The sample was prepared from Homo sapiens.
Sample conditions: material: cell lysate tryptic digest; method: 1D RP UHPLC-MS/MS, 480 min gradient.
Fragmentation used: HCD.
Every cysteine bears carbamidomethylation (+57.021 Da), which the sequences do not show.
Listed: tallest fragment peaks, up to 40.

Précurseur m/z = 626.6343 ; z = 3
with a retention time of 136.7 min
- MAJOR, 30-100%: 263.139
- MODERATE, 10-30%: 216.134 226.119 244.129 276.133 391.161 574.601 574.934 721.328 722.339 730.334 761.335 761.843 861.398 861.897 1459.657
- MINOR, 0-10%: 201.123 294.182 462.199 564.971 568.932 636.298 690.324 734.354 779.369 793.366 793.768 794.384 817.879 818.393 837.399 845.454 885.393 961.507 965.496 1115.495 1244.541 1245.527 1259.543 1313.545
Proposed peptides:
#1 GVSLTNHHFYDESKPF (90%)
Formula: C86H120N22O26
Calculated mass: 1876.8744 Da
Precursor neutral mass: 1876.881 Da
Stretches of unproven order: G1-V2, T5-F9, E12-K14, P15-F16
Peak annotations: internal SL at 201.123 | a3 at 216.134 | b3-H2O at 226.119 | b3 at 244.129 | y2 at 263.139 | y14+++ at 574.601 | y14+++ isotope at 574.934 | b11++ at 636.298 | y6 at 722.339 | y12++ at 761.335 | y12++ isotope at 761.843 | y13++ at 817.879 | y14++ at 861.398 | y14++ isotope at 861.897 | y7 at 885.393